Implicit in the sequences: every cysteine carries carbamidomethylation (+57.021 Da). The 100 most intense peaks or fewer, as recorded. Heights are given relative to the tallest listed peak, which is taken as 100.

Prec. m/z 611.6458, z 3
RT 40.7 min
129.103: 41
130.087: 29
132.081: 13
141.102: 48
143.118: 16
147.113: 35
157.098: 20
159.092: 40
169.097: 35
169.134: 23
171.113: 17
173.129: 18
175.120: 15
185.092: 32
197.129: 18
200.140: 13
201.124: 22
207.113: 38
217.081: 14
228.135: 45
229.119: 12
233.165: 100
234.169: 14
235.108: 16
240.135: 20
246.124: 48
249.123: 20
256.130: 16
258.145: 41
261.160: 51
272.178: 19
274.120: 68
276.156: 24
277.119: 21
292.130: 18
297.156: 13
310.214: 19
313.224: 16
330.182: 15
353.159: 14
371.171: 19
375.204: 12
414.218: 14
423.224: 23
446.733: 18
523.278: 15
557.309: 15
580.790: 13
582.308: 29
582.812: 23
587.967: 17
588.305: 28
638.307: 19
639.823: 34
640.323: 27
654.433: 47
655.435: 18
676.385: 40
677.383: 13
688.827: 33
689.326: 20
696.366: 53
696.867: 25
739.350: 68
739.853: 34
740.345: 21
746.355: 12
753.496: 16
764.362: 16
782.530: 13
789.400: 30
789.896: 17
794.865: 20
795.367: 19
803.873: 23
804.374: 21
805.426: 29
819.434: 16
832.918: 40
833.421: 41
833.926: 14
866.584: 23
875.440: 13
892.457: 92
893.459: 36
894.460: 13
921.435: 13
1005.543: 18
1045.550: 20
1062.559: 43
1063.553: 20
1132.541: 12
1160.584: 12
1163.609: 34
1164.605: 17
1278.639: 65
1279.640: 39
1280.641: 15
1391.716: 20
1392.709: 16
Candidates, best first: {"APSWIDTGLSEMRLEK": "99%"}
Molecular formula: C80H129N21O26S
Share of listed intensity explained: 50%
Source protein: Alpha-crystallin B chain (CRYAB, Q7M2W6)
Taxon: Sus scrofa
Neutral mass: 1831.916 Da
Peak annotations:
y1-H2O 129.103
y1-NH3 130.087
a2 141.102
y1 147.113
immonium W 159.092
b2 169.097
a3 228.135
b3 256.130
y2-H2O 258.145
y2 276.156
y5-NH3++ 330.182
PSW-H2O internal 353.159
PSW internal 371.171
y7++ 446.733
y9-NH3++ 523.278
y10++ 582.308
y10++ iso1 582.812
y15+++ 587.967
y15+++ iso1 588.305
y11++ 639.823
y11++ iso1 640.323
y5 676.385
y5 iso1 677.383
y12++ 696.366
y12++ iso1 696.867
y13++ 789.400
y13++ iso1 789.896
y6 805.426
y14++ 832.918
y14++ iso1 833.421
y14++ iso2 833.926
y7-NH3 875.440
y7 892.457
y7 iso1 893.459
y7 iso2 894.460
y8 1005.543
y9 1062.559
y10 1163.609
y10 iso1 1164.605
y11 1278.639
y11 iso1 1279.640
y11 iso2 1280.641
y12 1391.716
y12 iso1 1392.709

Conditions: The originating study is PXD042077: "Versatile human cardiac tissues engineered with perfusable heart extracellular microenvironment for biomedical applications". Sample species: Sus scrofa domesticus. Conditions of this sample: material: decellularized heart extracellular matrix hydrogel. The digesting enzyme was trypsin. Run on Q Exactive HF, fragmented with HCD.